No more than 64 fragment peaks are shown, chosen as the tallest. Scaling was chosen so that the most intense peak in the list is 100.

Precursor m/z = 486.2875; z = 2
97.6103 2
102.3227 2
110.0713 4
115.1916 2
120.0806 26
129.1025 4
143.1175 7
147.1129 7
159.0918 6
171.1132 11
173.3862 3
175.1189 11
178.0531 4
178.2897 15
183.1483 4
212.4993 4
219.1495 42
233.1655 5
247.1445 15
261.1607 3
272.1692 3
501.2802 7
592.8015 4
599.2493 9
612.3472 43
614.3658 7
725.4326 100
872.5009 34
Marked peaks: y1+ at 175.1189 | y5+ at 612.3472 | y6+ at 725.4326 | y7+ at 872.5009 | b2+ at 247.1445 | a2+ at 219.1495 | FL-CO internal at 233.1655 | FL internal at 261.1607 | F immonium at 120.0806
Best candidate: VFLE[Dehydrated]NVIR
Assignment confidence: 0.85
Chemical formula: C46H74N12O11
Theoretical neutral mass: 970.5600 Da
Precursor error: +0.5 ppm
Intensity explained: 73%
Backbone bonds with an ion: 4 of 7
Precursor neutral mass: 970.560 Da
Order taken from the database: E4-I7

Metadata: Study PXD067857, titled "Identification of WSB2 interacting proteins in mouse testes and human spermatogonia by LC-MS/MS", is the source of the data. Organisms in this study: Homo sapiens and Mus musculus. The enzyme used for digestion was trypsin. Data were collected on Orbitrap Fusion Lumos. Processing: isotope clusters collapsed and converted to charge 1; other peaks left as measured.